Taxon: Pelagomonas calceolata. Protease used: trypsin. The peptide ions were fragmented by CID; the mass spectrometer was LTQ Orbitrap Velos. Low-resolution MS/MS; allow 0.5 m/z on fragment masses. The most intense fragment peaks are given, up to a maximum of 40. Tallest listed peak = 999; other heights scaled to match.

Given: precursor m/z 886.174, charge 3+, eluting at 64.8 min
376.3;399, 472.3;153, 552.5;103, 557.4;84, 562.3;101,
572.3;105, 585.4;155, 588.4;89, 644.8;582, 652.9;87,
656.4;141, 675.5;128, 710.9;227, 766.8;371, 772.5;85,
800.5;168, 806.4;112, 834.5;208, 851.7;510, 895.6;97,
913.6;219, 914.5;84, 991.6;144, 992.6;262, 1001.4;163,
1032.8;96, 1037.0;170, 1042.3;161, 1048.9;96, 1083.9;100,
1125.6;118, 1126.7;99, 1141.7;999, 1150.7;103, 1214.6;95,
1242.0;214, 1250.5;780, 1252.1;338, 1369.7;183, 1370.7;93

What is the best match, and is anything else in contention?
1. (+229.16)-GANLAGSLPDEDLAAK(+229.16)LADK(+229.16) - confident, 99%

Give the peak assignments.
376.3 -> y1, 472.3 -> b3, 552.5 -> y6^2, 557.4 -> a4, 562.3 -> y3, 585.4 -> b4, 644.8 -> y8^2, 656.4 -> b5, 675.5 -> y4, 766.8 -> y10^2, 772.5 -> a7, 800.5 -> b7, 895.6 -> b8-H2O, 913.6 -> b8, 914.5 -> b8+i, 991.6 -> b16^2, 1001.4 -> y15^2, 1032.8 -> y5, 1037.0 -> y16^2, 1083.9 -> b18^2, 1125.6 -> b10, 1126.7 -> b10+i, 1369.7 -> b12, 1370.7 -> b12+i

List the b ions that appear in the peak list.
b3, b4, b5, b7, b8, b10, b12, b16 and b18.

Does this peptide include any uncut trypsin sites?
The enzyme failed to cut after K16, giving a count of 1.

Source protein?
Uncharacterized protein (PCAL00307_LOCUS3165, A0A7S4E3T2), residues 88 to 107.

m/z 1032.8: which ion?
What appears at m/z 1032.8 is y5, namely the last 5 residues (KLADK), charge 1+.